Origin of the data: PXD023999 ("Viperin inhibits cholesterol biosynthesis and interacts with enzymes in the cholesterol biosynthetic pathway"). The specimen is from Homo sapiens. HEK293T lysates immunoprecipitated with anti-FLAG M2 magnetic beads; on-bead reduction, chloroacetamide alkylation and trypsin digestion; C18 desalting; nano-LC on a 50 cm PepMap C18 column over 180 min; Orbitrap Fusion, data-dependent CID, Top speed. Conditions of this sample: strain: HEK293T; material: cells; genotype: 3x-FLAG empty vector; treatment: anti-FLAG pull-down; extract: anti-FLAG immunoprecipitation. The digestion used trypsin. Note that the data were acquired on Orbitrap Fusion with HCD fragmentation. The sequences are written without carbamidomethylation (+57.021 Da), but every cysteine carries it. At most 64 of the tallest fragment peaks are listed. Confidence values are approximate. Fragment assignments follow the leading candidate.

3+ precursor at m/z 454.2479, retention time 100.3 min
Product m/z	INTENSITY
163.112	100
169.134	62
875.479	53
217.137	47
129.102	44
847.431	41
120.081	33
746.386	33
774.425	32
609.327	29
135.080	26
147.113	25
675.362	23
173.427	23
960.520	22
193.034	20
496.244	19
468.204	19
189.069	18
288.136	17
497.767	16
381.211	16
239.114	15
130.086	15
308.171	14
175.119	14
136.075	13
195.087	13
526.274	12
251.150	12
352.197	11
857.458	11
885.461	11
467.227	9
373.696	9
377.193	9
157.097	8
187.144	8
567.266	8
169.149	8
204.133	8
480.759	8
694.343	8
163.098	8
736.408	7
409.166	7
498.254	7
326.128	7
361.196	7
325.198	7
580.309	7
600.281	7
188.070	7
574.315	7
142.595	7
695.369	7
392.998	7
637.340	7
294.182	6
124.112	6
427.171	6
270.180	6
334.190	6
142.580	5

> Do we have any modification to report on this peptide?
No, none to report.

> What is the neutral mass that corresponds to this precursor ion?
Neutral mass = 3 × (m/z − 1.00728) = 1359.722 Da.

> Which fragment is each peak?
120.081: immonium F, 129.102: y1-H2O, 130.086: y1-NH3, 147.113: y1, 217.137: a2, 270.180: int. GVL, 288.136: int. MGV, 294.182: y2, 334.190: int. LTH-H2O, 352.197: int. LTH, 373.696: y6++, 381.211: y3, 467.227: int. THLD, 480.759: y8++, 496.244: y4, 609.327: y5, 746.386: y6, 847.431: y7, 960.520: y8

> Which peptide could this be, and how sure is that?
IMGVLTHLDSFK
Confidence: very strong

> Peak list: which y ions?
y1, y2, y3, y4, y5, y6, y7 and y8.

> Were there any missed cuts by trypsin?
Missed sites: 0.

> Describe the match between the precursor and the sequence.
-0.1 ppm, based on a calculated m/z of 454.2480.

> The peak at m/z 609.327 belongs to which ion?
Peak at m/z 609.327, assigned y5: the last 5 residues (LDSFK), charge 1+.